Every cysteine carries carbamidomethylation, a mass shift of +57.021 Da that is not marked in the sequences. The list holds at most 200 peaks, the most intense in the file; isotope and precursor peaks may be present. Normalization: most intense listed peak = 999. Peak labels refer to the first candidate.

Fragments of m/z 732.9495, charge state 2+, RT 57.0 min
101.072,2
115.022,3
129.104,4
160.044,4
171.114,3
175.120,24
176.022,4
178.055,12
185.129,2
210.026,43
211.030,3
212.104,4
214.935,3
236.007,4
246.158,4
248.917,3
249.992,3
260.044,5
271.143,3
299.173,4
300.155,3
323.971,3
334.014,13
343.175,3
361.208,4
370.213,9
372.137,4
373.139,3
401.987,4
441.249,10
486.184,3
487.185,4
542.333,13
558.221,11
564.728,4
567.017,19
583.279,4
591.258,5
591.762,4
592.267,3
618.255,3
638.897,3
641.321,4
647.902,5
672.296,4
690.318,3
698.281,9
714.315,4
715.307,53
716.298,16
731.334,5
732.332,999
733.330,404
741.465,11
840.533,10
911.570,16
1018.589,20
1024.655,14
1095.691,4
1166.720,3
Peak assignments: 542.333 = y6+, 741.465 = y8+, 840.533 = y9+, 911.570 = y10+, 1024.655 = y11+, 1095.691 = y12+, 1166.720 = y13+, 647.902 = y14++, 171.114 = b2+, 299.173 = b3+, 370.213 = b4+, 441.249 = b5+, 129.104 = y1-H2O+, 271.143 = int. QAA, 101.072 = immonium Q
Rank 1: AVQAAIAVAKPGVAAK (prob. 0.99)
Modified residues: none
Molecular formula: C66H117N19O18
Calculated monoisotopic mass: 1463.8824 Da
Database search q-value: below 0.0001

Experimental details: Cleaved with trypsin. Acquisition was done on Q Exactive.